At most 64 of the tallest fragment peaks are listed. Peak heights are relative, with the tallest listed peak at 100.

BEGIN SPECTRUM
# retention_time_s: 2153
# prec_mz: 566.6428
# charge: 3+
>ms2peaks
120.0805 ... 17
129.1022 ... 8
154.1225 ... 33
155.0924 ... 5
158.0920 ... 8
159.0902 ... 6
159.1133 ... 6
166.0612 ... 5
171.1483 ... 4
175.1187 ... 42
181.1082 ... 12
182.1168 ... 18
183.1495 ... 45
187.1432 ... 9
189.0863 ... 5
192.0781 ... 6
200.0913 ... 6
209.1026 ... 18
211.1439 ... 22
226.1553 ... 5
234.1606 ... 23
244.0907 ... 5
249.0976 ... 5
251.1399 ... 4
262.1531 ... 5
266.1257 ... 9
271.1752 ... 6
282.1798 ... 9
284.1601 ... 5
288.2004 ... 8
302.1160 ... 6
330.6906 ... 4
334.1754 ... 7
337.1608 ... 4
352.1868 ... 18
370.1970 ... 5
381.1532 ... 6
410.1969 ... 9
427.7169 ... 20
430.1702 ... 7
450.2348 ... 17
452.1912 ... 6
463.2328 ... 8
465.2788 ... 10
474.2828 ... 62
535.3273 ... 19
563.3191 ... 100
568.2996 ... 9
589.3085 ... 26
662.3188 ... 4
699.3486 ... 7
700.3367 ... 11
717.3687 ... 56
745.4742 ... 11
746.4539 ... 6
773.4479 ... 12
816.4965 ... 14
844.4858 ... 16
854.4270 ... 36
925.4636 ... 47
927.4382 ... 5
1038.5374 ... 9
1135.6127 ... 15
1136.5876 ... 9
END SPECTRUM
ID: no peptide assigned

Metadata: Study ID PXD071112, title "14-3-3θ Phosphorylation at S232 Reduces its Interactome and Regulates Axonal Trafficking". Sampled organism(s): Mus musculus. Sample conditions: material: cerebral cortex; genotype: 14-3-3θ S232D knock-in; sex: female; time: 3 months of age; extract: anti-14-3-3θ immunoprecipitation. Digestion was done with trypsin. The fragmentation method was HCD, and the measurements were made on LTQ Orbitrap Velos.